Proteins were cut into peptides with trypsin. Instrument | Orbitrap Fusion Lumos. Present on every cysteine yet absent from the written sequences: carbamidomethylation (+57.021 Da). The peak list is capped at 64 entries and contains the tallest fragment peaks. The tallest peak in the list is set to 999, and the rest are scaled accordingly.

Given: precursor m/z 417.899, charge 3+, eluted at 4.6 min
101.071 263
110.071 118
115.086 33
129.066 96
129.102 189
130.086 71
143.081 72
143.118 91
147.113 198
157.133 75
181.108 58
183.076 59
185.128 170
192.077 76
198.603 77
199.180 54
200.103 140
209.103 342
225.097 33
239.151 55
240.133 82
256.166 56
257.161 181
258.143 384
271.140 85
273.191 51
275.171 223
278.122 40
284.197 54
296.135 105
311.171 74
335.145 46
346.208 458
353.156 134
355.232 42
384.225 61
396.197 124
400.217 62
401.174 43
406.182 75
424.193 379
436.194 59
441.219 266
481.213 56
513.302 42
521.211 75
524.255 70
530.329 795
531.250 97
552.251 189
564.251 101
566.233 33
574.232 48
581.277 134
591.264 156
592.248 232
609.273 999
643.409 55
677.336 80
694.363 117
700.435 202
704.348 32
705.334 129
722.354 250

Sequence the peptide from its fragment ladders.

Precursor (3+) at m/z 417.899: neutral mass 1250.675 Da.

Series: y; read from: C-terminus; start: water plus a proton (19.018):
y1 147.113: +128.095 = K
y2 275.171: +128.058 = Q
y3 346.208: +71.037 = A
y5 530.329: +184.121 = tentatively A + L/I, order unknown
y6 643.409: +113.080 = L/I
y7 700.435: +57.026 = G
Between the last y ion and the whole peptide (MH+): 551.25 = residues not identified by this step

The b ladder begins at 1.007 (a proton) and is read from the N-terminus:
b2 209.103: +208.096 = tentatively A + H, order unknown
b3 296.135: +87.032 = S
b4 353.156: +57.021 = G
b5 424.193: +71.037 = A
b6 552.251: +128.058 = Q
b7 609.273: +57.022 = G
b8 722.354: +113.081 = L/I

The steps fix <208.096>SGAQGL<184.121>AQK, where a mass stands for residues that they leave open. Any L could be I.

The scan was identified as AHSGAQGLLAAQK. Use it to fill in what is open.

AH accounts for the 208.096 gap (calc. 208.096).
LA accounts for the 184.121 gap (calc. 184.121).
Total: 1250.673 Da calculated, 1250.675 Da from the precursor.

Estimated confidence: high, 99%
Fragment annotation: 147.113 y1, 275.171 y2, 346.208 y3, 530.329 y5, 643.409 y6, 700.435 y7, 209.103 b2, 296.135 b3, 353.156 b4, 424.193 b5, 552.251 b6, 609.273 b7, 722.354 b8, 129.102 y1-H2O, 130.086 y1-NH3, 257.161 y2-H2O, 258.143 y2-NH3, 400.217 y4-NH3, 513.302 y5-NH3, 278.122 b3-H2O, 335.145 b4-H2O, 406.182 b5-H2O, 591.264 b7-H2O, 592.248 b7-NH3, 704.348 b8-H2O, 705.334 b8-NH3, 181.108 a2, 396.197 a5, 524.255 a6, 581.277 a7, 694.363 a8, 115.086 int(AA-CO), 129.066 int(GA), 143.081 int(AA), 157.133 int(LA-CO), 185.128 int(LA), 200.103 int(AQ), 225.097 int(HS), 256.166 int(LAA), 271.140 int(AAQ), 284.197 int(GLL), 355.232 int(GLLA), 384.225 int(LAAQ), 101.071 immonium Q, 110.071 immonium H